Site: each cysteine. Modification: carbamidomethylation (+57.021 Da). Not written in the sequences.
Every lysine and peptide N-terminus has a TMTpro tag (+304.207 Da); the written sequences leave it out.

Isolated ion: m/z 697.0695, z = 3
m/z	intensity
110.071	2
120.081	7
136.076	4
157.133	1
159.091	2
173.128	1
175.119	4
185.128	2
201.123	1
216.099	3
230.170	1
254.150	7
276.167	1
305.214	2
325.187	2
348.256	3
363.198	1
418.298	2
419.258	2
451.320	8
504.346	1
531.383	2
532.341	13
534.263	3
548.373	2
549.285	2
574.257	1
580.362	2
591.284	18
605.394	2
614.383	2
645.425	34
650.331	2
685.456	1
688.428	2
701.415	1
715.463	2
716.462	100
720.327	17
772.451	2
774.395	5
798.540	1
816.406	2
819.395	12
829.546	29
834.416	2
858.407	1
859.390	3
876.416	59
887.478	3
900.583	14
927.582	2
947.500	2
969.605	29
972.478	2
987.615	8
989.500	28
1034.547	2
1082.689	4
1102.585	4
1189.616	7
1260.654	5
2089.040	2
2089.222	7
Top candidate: GGILAIASLIGVEGGNSTR, probability 99%
Mods: only the fixed ones
Backbone bonds with an ion: 16 of 18
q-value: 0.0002
Protein match: Serine/threonine-protein kinase mTOR (Mtor, P42346)
Organism: Rattus norvegicus
Precursor neutral mass: 2088.187 Da
Fragment annotation: internal-LA-28 = 157.133, internal-SL-28 = 173.128, y1 = 175.119, internal-LA = 185.128, internal-SL = 201.123, y2 = 276.167, intact tag = 305.214, y3 = 363.198, b2 = 419.258, a3 = 504.346, b3 = 532.341, y5 = 534.263, y6-17 = 574.257, y6 = 591.284, b4 = 645.425, b5 = 716.462, y7 = 720.327, y8 = 819.395, b6 = 829.546, y9-18 = 858.407, y9-17 = 859.390, y9 = 876.416, b7 = 900.583, b8-18 = 969.605, y10-17 = 972.478, b8 = 987.615, y10 = 989.500, b9-18 = 1082.689, y11 = 1102.585, y12 = 1189.616, y13 = 1260.654

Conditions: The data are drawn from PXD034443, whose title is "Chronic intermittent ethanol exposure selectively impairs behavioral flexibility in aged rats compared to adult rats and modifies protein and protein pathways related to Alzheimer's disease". Sampled organism(s): Rattus norvegicus. Proteins were digested with trypsin. The instrument in this experiment was Q Exactive HF.